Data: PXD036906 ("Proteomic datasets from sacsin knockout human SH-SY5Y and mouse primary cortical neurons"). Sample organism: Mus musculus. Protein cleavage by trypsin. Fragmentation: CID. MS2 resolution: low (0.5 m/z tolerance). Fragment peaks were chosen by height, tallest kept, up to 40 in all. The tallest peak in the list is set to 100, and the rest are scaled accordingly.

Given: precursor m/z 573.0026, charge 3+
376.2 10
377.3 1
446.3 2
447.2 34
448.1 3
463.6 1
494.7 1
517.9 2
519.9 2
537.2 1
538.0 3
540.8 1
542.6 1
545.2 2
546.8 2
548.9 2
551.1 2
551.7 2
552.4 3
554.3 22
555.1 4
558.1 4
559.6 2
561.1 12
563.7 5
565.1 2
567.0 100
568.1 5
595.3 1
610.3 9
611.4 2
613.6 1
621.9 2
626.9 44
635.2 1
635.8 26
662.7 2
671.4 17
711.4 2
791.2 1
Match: [+229.1629]-LSVVYTNTYAK[+229.1629] (0.99)
Theoretical neutral mass: 1715.9864 Da | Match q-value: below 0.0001 | Protein match: Disintegrin and metalloproteinase domain-containing protein 22 (Adam22, Q9R1V6) | Taxon: Mus musculus | Precursor neutral mass: 1715.986 Da
Assigned peaks: 567.0 -> precursor-H2O^3; 626.9 -> b_9-H2O^2; 447.2 -> y_2; 554.3 -> b_8^2; 671.4 -> b_10^2; 376.2 -> y_1; 610.3 -> y_3; 448.1 -> y_2 iso1; 611.4 -> y_3 iso1; 377.3 -> y_1 iso1